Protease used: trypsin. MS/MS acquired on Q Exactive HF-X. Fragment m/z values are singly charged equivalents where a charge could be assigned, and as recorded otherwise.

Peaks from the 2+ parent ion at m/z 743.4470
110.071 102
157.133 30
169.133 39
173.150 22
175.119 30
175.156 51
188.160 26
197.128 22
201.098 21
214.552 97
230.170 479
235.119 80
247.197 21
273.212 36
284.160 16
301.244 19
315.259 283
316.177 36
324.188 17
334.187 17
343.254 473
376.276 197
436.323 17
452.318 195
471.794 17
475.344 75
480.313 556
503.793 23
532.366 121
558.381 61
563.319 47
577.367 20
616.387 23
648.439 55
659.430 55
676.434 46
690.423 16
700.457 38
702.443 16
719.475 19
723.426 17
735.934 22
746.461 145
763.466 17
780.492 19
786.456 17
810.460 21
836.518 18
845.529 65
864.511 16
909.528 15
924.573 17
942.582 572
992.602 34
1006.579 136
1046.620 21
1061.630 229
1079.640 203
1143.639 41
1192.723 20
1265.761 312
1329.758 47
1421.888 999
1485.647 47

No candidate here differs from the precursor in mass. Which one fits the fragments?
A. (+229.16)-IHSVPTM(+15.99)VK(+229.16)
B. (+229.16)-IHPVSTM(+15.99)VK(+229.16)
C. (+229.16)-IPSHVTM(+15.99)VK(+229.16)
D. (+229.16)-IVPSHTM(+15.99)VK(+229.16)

Pick B, (+229.16)-IHPVSTM(+15.99)VK(+229.16). Counting the matched b and y ions gives 10 for A, 14 for B, 7 for C and 7 for D.

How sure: secure
Annotation: 110.071 (immonium H) | 230.170 (cleaved tag) | 284.160 (int. PVS) | 315.259 (a1) | 334.187 (int. HPV) | 343.254 (b1) | 376.276 (y1) | 452.318 (a2) | 471.794 (y7-CH4SO^2) | 475.344 (y2) | 480.313 (b2) | 503.793 (y7^2) | 558.381 (y3-CH4SO) | 563.319 (y8-H2O^2) | 577.367 (b3) | 648.439 (a4) | 659.430 (y4-CH4SO) | 676.434 (b4) | 723.426 (y4) | 746.461 (y5-CH4SO) | 763.466 (b5) | 810.460 (y5) | 836.518 (a6) | 845.529 (y6-CH4SO) | 864.511 (b6) | 909.528 (y6) | 942.582 (y7-CH4SO) | 1006.579 (y7) | 1046.620 (b8-CH4SO) | 1079.640 (y8-CH4SO) | 1143.639 (y8)